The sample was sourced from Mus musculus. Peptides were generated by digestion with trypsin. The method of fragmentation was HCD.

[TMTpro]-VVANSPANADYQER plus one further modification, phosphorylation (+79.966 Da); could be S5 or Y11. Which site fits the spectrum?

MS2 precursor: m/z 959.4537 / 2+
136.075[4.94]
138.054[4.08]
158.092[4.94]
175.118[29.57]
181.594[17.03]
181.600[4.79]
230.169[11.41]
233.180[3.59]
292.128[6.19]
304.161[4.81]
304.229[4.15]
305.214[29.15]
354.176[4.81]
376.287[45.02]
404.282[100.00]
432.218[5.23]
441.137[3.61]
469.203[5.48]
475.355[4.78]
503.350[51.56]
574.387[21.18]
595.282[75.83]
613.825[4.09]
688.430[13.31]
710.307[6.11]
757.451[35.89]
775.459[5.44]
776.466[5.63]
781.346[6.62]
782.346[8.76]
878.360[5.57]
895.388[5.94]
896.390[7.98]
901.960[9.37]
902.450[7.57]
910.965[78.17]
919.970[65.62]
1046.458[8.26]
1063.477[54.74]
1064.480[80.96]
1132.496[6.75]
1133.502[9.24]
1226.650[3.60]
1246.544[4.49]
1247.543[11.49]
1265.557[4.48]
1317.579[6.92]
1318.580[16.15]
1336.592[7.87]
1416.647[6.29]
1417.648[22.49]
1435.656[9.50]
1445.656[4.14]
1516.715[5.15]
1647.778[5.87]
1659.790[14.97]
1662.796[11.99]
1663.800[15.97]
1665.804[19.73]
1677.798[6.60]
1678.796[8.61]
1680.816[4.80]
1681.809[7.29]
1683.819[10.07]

ion(s): y4 at 595.282, y6 at 781.346 and y9 at 1063.477 | fits: S5 | does not fit: Y11. S5 is the modified position, so the peptide reads [TMTpro]-VVANS[Phospho]PANADYQER.

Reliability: high
Annotated peaks: 404.282 b1, 595.282 y4, 1063.477 y9, 503.350 b2, 376.287 a1, 757.451 b5-H3PO4, 175.118 y1, 305.214 whole tag, 574.387 b3, 688.430 b4, 1133.502 y10-H3PO4 iso1, 1046.458 y9-NH3, 1317.579 y12-H3PO4, 1132.496 y10-H3PO4, 781.346 y6, 1416.647 y13-H3PO4, 292.128 int YQ, 710.307 y5, 895.388 y7, 878.360 y7-NH3, 469.203 int PANAD, 432.218 y3, 136.075 Imm-Y, 158.092 y1-NH3, 304.161 y2, 354.176 int PANA, 475.355 a2, 1246.544 y11-H3PO4